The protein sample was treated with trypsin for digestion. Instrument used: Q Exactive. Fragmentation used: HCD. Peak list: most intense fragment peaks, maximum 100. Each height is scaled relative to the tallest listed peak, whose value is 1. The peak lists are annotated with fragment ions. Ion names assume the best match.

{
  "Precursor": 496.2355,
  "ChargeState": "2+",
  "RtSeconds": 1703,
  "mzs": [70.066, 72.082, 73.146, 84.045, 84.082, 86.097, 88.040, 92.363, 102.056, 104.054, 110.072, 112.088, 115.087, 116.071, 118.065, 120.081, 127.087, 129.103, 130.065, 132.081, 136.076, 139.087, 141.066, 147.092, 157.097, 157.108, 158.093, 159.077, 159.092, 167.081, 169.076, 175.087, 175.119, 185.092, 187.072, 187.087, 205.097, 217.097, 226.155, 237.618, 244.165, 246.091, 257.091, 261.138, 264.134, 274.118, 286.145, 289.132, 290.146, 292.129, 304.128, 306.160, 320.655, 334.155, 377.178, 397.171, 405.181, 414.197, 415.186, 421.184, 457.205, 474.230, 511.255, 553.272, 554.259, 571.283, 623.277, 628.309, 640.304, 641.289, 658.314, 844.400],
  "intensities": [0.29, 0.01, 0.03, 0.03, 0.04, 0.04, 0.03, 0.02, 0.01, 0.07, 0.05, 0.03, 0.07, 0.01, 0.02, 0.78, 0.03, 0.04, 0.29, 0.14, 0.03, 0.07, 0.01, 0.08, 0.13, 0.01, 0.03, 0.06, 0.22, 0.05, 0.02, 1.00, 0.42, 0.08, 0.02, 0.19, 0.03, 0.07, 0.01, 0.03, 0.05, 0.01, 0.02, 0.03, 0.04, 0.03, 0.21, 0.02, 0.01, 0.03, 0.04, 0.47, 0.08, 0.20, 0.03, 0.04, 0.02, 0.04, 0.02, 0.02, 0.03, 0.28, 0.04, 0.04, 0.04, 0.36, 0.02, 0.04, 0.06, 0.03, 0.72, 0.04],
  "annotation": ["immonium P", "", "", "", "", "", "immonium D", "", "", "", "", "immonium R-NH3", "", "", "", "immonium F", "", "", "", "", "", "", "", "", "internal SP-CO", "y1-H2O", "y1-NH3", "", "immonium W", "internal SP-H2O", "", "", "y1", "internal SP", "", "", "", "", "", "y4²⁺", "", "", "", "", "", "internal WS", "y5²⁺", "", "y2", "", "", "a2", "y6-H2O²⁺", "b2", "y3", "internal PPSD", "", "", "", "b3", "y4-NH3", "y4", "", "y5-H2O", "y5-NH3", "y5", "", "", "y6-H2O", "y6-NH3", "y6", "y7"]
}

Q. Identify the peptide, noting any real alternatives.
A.
* FWSPPSDR [0.99]

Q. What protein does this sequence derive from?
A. Mucin-5AC-like (LOC106598357, A0ABM3E984), residues 2269 to 2276 (other genes whose proteins hold it: 3).

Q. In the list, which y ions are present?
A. y1, y2, y3, y4, y5, y6 and y7.